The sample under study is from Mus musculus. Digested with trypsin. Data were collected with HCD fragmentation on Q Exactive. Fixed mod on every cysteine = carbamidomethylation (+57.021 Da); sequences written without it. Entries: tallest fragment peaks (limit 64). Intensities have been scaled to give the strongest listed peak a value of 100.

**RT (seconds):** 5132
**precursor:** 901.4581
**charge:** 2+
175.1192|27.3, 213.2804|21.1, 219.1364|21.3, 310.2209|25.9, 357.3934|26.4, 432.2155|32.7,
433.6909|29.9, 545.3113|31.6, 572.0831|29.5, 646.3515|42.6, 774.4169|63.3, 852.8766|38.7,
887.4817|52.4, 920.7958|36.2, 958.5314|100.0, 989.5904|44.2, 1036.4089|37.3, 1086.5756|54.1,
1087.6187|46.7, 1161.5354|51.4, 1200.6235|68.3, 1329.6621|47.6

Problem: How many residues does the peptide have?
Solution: The peptide has 16 residues.

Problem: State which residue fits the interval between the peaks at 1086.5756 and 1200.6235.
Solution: With a residue mass of 114.0429, asparagine (N) matches the gap of 114.0479.

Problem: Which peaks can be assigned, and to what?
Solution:
y_1 +R 175.1192
y_3 +QE 432.2155
y_4 +L 545.3113
y_5 +T 646.3515
y_6 +Q 774.4169
y_7 +L 887.4817
y_8 +A 958.5314
y_9 +Q 1086.5756
y_10 +N 1200.6235

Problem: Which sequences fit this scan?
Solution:
  EGSSLQNQALQTLQER - 99%

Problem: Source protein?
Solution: Golgin subfamily A member 5 (Golga5, Q9QYE6), residues 336 to 351.

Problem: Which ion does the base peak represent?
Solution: At m/z 958.5314 the ion is y_8, which denotes the last 8 residues (ALQTLQER), charge 1+.